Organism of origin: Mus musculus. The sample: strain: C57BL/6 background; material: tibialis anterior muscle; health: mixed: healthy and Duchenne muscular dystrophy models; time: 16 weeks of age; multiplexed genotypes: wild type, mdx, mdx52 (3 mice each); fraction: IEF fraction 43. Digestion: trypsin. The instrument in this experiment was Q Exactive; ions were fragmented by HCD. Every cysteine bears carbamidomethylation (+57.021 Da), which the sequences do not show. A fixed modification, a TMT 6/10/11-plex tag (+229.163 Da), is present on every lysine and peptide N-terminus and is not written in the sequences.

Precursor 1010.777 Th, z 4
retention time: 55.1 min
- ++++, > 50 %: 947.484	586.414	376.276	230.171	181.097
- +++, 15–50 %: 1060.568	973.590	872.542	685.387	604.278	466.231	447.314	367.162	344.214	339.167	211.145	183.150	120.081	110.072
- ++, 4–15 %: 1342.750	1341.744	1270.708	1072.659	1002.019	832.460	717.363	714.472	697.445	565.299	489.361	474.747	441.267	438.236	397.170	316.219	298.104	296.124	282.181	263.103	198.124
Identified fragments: H immonium at 110.072, F immonium at 120.081, int(IP-CO) at 183.150, int(IP) at 211.145, intact tag at 230.171, int(FD) at 263.103, int(PLA) at 282.181, a1 at 316.219, b1 at 344.214, y1 at 376.276, b2 at 441.267, y2 at 489.361, y3 at 586.414, int(PPFFD) at 604.278, b4 at 685.387, y4-NH3 at 697.445, y4 at 714.472, int(PPFFDI) at 717.363, b5 at 832.460, y6 at 872.542, b6 at 947.484, y7 at 973.590, b7 at 1060.568, y8 at 1072.659, b9 at 1270.708, b10 at 1341.744, b10 isotope at 1342.750
Plausible peptides:
- NPPFFDIPLAPM(ox)DAVVGESADLECHVTGTQPIK (confidence 0.90)
PTMs: oxidation on M12
Explained intensity: 79%
Bonds covered: 15 of 32
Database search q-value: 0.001
Protein's organism: Mus musculus